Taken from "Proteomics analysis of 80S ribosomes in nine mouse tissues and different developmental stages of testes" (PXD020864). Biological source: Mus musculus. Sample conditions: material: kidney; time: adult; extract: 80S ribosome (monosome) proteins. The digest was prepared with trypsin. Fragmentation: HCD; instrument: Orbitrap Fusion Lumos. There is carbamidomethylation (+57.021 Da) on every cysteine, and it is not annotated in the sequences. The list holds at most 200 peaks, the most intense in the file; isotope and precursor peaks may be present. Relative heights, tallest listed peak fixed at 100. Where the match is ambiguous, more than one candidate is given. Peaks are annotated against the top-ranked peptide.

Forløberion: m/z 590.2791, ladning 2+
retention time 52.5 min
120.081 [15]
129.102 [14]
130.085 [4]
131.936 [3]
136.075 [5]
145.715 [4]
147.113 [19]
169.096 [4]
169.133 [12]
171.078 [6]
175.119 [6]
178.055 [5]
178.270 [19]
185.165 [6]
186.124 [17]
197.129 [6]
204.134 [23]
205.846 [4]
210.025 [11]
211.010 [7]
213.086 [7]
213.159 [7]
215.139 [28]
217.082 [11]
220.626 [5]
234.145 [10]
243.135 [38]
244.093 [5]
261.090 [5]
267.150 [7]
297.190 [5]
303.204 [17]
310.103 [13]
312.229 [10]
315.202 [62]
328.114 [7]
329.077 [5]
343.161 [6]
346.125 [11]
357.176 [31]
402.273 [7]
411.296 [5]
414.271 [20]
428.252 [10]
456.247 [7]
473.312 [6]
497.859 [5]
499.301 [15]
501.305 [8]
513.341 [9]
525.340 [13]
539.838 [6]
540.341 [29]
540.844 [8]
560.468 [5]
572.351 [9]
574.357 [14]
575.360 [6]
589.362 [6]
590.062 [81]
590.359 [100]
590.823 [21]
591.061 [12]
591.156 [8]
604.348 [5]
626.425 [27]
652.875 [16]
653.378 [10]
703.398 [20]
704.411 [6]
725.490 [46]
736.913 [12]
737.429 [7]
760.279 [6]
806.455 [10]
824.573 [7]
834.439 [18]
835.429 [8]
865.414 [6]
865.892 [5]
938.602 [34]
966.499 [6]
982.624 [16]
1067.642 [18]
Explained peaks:
147.11,y1
204.13,y2
303.20,y3
402.27,y4
473.31,y5
574.36,y6
703.40,y7
834.44,y8
346.13,b3
129.10,y1-H2O
130.09,y1-NH3
186.12,y2-H2O
213.09,b2-H2O
328.11,b3-H2O
760.28,b7-H2O
575.36,y6+i
Candidates:
- (ac)-STDMETAVVGK [very strong]
Formula: C48H82N12O20S; Calculated monoisotopic mass: 1178.5489 Da; Precursor mass error: -4.5 ppm; Explained intensity: 17%; Bonds covered: 8 of 10; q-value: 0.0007; From protein: Transmembrane protein 176A (Tmem176a, Q9DCS1); Species: Mus musculus; Order taken from the database: S1-D3
Probably co-isolated: IENVVLVVPAK, 2+, precursor 590.87. Ions: b2 243.14, y3 315.20, b3 357.18, y4 414.27, b4 456.25, y5 513.34, y6 626.43, y7 725.49, y9 938.60, y10 1067.64